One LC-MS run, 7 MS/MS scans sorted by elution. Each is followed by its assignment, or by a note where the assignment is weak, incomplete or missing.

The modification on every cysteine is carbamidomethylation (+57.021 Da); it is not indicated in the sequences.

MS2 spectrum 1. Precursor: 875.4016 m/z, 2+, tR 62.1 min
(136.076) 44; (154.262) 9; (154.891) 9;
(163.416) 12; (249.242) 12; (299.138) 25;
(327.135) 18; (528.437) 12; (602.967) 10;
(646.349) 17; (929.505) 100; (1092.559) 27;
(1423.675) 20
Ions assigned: y4 = 646.349; y7 = 929.505; y8 = 1092.559; y11 = 1423.675; b2 = 327.135; a2 = 299.138; Y immonium = 136.076
Peptide: YYDDTYPSVK(+114.04)EQK
How sure: 80%
Competing matches: YYDDTYPSVKEQK(+114.04) (confidence 5%)

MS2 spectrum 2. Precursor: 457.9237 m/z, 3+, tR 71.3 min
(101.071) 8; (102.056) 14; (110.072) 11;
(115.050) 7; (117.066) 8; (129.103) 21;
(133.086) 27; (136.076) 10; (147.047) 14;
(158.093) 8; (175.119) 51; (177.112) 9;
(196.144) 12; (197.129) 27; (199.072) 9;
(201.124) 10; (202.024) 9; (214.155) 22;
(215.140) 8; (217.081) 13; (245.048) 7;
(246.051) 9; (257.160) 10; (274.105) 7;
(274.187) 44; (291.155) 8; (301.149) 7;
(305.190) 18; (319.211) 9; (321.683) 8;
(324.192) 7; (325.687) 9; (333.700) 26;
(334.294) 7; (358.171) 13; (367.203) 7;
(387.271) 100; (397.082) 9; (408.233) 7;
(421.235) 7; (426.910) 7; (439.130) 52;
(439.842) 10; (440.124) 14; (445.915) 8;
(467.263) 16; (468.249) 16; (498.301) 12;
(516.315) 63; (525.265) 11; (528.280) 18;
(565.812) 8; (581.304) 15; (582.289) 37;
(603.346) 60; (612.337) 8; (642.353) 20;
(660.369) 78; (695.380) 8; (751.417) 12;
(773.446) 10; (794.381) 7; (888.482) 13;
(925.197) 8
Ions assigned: y1 = 175.119; y2 = 274.187; y3 = 387.271; y4 = 516.315; y5 = 603.346; y6 = 660.369; y7 = 773.446; y8 = 888.482; y9++ = 565.812; y1-NH3 = 158.093; y2-NH3 = 257.160; y4-H2O = 498.301; y6-H2O = 642.353; y6-H2O++ = 321.683; b3-NH3 = 467.263; b4-H2O = 581.304; b4-NH3 = 582.289; b4-H2O++ = 291.155; b5-NH3 = 695.380; b6-H2O = 751.417; a1 = 101.071; a2 = 214.155; SE-H2O internal = 199.072; SE internal = 217.081; GSE internal = 274.105; K(+114.04)D internal = 358.171; K(+114.04)DLG internal = 528.280; E immonium = 102.056
Peptide: QIK(+114.04)DLGSELVR
How sure: 99%
Formula: C58H102N18O20
Intensity explained: 61%
Backbone bonds with an ion: 9 of 10

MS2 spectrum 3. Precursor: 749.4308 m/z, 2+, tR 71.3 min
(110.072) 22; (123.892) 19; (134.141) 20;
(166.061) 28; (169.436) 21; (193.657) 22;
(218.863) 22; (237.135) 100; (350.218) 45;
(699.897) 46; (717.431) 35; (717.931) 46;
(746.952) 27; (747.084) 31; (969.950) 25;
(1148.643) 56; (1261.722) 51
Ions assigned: y10 = 1148.643; y11 = 1261.722; y12++ = 699.897; b2 = 237.135; b3 = 350.218; parent-CH4SO++ = 717.431; H immonium = 110.072; parent-CH4SO++ isotope = 717.931
Peptide: VHIGQVIM(+15.99)SIRTK
How sure: 90%
Formula: C65H116N20O18S
Intensity explained: 65%
Backbone bonds with an ion: 3 of 12

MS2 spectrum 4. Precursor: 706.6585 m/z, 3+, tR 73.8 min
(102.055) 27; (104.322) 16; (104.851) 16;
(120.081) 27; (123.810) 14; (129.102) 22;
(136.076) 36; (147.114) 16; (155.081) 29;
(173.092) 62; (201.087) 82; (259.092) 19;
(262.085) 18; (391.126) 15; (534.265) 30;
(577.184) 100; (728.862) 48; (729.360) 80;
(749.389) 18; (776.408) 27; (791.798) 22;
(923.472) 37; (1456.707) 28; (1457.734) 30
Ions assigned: y1 = 147.114; y4 = 534.265; y5 = 776.408; y6 = 923.472; y11 = 1456.707; y11++ = 728.862; b2 = 201.087; y1-H2O = 129.102; a2 = 173.092; EE internal = 259.092; TC internal = 262.085; ETC internal = 391.126; E immonium = 102.055; F immonium = 120.081; Y immonium = 136.076; y11++ isotope = 729.360
Peptide: AEETCAPSVSYFK(+114.04)CVQK
How sure: 90%
Formula: C90H140N24O31S2
Intensity explained: 70%
Backbone bonds with an ion: 6 of 16

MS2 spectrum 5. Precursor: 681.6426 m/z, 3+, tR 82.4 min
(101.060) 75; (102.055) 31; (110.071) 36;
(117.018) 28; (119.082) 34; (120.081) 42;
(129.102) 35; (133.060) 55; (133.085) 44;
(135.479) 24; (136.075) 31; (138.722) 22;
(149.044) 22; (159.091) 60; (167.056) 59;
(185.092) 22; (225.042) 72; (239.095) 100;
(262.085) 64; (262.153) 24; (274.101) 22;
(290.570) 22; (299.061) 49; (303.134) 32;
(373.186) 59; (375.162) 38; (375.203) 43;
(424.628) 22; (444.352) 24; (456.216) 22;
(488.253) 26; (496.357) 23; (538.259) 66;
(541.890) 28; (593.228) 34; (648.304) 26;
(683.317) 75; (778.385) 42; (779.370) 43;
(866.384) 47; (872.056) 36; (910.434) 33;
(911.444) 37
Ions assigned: y1 = 133.060; y2 = 375.203; y3 = 538.259; y6 = 910.434; b2 = 262.085; b4 = 488.253; y4-H2O = 648.304; TGD internal = 274.101; PFQ internal = 373.186; PFQYK(+114.04) internal = 778.385; E immonium = 102.055; F immonium = 120.081; Y immonium = 136.075; y6 isotope = 911.444
Peptide: TCLLNETGDEPFQYK(+114.04)N
How sure: 90%
Formula: C87H131N23O32S
Intensity explained: 33%
Backbone bonds with an ion: 6 of 15

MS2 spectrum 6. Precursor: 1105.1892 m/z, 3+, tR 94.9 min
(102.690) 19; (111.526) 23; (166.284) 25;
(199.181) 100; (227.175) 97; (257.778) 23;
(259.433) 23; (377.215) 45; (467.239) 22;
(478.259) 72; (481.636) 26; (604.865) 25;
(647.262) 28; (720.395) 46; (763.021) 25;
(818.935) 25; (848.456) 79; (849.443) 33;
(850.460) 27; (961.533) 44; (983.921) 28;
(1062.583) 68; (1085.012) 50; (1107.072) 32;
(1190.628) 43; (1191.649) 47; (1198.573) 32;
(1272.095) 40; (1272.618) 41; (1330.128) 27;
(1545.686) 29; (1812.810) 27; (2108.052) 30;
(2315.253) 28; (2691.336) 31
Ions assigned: y3 = 377.215; y4 = 478.259; y5 = 720.395; y6 = 848.456; y7 = 961.533; y8 = 1062.583; y9 = 1190.628; b2 = 227.175; a2 = 199.181
Peptide: LLEDGEDFNLGDALDSSNSMQTIQK(+114.04)TTTR
How sure: 90%
Formula: C136H221N39O55S
Intensity explained: 44%
Backbone bonds with an ion: 8 of 28

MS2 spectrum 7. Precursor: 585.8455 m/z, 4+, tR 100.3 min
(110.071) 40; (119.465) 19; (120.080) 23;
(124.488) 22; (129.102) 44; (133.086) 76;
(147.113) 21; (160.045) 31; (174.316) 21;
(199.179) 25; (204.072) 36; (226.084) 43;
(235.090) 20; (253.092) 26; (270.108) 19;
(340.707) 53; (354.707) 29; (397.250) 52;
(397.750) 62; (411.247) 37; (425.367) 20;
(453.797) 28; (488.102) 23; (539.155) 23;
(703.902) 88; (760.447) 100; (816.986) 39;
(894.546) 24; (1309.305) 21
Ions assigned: y1 = 147.113; y12++ = 703.902; y13++ = 760.447; y14++ = 816.986; b2 = 253.092; b6++ = 354.707; b7++ = 411.247; y1-H2O = 129.102; H immonium = 110.071
Peptide: HDTKLLILALERLKEAYSVK
How sure: 90%
Formula: C107H182N28O30
Intensity explained: 40%
Backbone bonds with an ion: 5 of 19

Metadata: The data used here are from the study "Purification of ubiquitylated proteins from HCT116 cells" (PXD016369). Origin (species): Homo sapiens. The sample: strain: HCT116; material: cells; health: colon carcinoma; treatment: untreated; dose: 0 M; time: 0 min; extract: di-Gly peptide enrichment of TUBE-captured ubiquitylated proteins. Peptides were produced with trypsin as the protease. Spectra were acquired on Q Exactive.